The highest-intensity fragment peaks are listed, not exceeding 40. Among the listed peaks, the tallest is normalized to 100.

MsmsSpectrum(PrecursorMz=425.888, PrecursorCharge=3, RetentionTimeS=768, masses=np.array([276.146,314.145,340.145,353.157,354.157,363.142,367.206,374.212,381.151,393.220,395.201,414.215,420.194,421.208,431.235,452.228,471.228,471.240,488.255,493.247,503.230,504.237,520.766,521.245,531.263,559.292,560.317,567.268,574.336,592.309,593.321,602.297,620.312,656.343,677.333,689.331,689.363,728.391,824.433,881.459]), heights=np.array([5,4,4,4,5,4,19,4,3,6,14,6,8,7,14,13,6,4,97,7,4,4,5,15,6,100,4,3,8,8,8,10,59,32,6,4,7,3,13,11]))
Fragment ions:
- y7+, 559.292
- y6+, 488.255
- b7+, 620.312
- y8+, 656.343
- a4+, 367.206
- b4+, 395.201
- y5+, 431.235
- b5+, 452.228
- y10+, 824.433
- y11+, 881.459
- b7-H2O+, 602.297
- b6-H2O+, 531.263
- y6-NH3+, 471.228
- int TGHG, 353.157
- y4+, 374.212
Peptide: VTGHGPAPAGGGAAR, 0.99
Share of listed intensity explained: 74%
Bonds covered: 7 of 14
Source protein: Cold shock protein (cspC, D9HP82)
Precursor neutral mass: 1274.642 Da
Order not fixed by the main ion series: V1-H4, P6-A7, G12-R15

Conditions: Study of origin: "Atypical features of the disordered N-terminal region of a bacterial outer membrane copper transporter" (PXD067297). Material from Caulobacter vibrioides NA1000 was analysed. Sample conditions: strain: NA1000; medium: PYE. Enzyme: trypsin. Instrument | timsTOF Pro.